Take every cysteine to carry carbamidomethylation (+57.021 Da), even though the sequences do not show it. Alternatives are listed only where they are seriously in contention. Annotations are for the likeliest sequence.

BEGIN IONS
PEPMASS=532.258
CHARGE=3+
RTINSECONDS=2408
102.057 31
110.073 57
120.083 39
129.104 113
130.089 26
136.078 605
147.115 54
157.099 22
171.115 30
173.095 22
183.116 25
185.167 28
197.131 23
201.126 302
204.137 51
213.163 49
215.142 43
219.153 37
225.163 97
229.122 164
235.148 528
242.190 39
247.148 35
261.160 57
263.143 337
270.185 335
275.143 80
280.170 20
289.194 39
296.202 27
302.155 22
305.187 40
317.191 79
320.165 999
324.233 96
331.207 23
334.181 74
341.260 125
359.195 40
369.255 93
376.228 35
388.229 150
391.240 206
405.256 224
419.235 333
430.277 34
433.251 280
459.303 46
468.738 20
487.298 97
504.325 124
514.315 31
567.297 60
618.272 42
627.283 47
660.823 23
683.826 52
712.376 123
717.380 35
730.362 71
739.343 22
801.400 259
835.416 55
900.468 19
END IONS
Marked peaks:
  147.12 y(1) +K
  204.14 y(2) +G
  305.19 y(3) +T
  712.38 y(6) +PFY
  468.74 y(8)(2+) +SH
  627.28 y(11)(2+) +S(fo)SD
  683.83 y(12)(2+) +I
  229.12 b(2) +VE
  129.10 y(1)-H2O
  130.09 y(1)-NH3
  739.34 y(13)-H2O(2+)
  201.13 a(2)
  102.06 immonium E
  110.07 immonium H
  120.08 immonium F
  136.08 immonium Y
Possible sequences:
1. VEIS(fo)SDSHPFYTGK, 0.35
2. VEISS(fo)DSHPFYTGK, 0.30
3. something unlisted, 0.35
The fragments leave the site open.

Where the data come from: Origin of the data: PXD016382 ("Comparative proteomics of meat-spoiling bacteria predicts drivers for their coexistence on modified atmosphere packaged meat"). Sample details: material: bacterial cells; medium: meat simulation medium; time: exponential growth phase. Proteolytic enzyme: trypsin. Data were collected with HCD fragmentation on Q Exactive HF-X.